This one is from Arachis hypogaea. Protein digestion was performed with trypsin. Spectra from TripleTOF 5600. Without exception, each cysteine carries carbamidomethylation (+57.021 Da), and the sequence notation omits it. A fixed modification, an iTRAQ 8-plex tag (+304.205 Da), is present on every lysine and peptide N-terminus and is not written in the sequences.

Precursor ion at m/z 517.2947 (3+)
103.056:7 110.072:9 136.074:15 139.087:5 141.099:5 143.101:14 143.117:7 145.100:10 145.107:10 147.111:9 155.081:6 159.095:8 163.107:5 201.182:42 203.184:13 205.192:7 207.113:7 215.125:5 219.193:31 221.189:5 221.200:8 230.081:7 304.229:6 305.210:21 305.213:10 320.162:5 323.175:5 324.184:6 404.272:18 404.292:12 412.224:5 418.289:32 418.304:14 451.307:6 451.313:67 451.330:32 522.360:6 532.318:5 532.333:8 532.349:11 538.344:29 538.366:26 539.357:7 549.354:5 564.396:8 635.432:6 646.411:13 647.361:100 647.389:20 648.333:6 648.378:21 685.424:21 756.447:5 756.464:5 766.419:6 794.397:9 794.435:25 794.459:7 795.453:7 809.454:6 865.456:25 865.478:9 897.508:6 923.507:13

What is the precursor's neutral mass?
Mass (neutral) 1548.862 Da, computed as (m/z − 1.00728) × 3.

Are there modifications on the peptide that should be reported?
No, none to report.

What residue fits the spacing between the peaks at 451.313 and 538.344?
The gap comes to 87.031. The residue that fits is serine (S), residue mass 87.032.

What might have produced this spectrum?
LNDFAFSK
Chance of being right: 99%
Also possible: none found

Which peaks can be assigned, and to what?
{"y1": 451.313, "y2": 538.344, "y3": 685.424, "y4": 756.464, "b1": 418.289, "b2": 532.333, "b3": 647.361, "b4": 794.435, "b5": 865.478, "whole tag": 305.210}

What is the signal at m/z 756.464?
Peak m/z 756.464 -> y4: the last 4 residues (AFSK), charge 1+.

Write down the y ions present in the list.
y1, y2, y3 and y4.

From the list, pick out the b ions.
b1, b2, b3, b4 and b5.